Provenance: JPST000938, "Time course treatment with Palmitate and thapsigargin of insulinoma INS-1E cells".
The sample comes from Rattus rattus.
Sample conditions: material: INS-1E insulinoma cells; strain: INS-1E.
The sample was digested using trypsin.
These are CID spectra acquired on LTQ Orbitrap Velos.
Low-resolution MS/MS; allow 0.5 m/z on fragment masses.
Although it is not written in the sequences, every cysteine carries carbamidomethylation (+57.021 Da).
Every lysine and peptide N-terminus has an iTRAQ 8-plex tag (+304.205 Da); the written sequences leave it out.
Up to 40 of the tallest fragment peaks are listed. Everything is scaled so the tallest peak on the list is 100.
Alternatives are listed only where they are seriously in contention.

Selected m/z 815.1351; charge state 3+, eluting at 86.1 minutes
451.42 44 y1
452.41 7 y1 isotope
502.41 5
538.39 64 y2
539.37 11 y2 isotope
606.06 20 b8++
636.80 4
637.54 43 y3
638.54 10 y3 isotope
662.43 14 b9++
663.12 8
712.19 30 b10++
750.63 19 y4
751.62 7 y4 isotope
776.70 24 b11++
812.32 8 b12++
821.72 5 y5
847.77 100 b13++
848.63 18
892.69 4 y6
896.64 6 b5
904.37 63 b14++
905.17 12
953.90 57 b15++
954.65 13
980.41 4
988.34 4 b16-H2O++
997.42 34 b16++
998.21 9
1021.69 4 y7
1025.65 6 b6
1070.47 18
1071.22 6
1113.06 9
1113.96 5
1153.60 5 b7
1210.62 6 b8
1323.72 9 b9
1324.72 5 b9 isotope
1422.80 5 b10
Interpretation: YDSLLEQGLVEAALVSK (confidence 99%)
Modified residues: only the fixed ones; Molecular formula: C96[13C]14H183N25[15N]2O34; Monoisotopic mass: 2442.3831 Da; Share of listed intensity explained: 85%; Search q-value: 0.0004; Stretches of unproven order: Y1-L5